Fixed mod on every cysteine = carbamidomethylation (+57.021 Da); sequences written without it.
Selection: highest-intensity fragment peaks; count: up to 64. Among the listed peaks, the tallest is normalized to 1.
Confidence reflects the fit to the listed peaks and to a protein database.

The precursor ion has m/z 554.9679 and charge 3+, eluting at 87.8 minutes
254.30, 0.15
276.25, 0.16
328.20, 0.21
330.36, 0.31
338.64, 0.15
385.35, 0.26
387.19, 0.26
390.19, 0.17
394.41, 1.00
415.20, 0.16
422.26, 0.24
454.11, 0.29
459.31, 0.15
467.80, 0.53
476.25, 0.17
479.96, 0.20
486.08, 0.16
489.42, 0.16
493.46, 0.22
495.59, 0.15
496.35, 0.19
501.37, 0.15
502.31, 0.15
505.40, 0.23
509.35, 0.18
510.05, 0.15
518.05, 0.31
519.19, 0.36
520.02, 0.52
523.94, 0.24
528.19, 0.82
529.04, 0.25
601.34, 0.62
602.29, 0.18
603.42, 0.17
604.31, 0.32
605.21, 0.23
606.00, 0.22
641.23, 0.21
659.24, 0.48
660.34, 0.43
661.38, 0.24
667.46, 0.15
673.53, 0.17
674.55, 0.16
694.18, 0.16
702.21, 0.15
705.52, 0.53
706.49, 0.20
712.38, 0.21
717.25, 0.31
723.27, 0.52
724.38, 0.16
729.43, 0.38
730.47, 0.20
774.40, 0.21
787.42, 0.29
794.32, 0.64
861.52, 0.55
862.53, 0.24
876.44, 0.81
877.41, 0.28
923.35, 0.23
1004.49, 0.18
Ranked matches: {"HAHSILQFQFAEVK[+8.0142]": "high"}
Explained intensity: 36%; Observed mass: 1661.882 Da; Order not shown by the fragments: H1-L6, F10-E12, V13-K14
Interpreted peaks: y2 (254.30), b6(2+) (330.36), b7-H2O(2+) (385.35), b7(2+) (394.41), b4-H2O (415.20), b8(2+) (467.80), y5 (601.34), y5 M+1 (602.29), y11(2+) or b6 (659.24), b12(2+) (705.52), y6-NH3 (712.38), y6 (729.43), y6 M+1 (730.47), b7 (787.42), y7 (876.44), y7 M+1 (877.41), y8 (1004.49)

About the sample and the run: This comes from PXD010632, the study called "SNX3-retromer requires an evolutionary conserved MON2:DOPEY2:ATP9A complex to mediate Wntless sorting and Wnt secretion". The origin of the sample is Homo sapiens. Sample conditions: strain: RPE-1; material: cell lysate; extract: GFP nanotrap immunoprecipitation; silac channels: GFP (light), GFP-SNX3 (medium), GFP-SNX12 (heavy). The enzyme used for digestion was trypsin. Spectra were recorded on LTQ Orbitrap Velos using CID fragmentation. Fragment masses are of low resolution, good to about 0.5 m/z.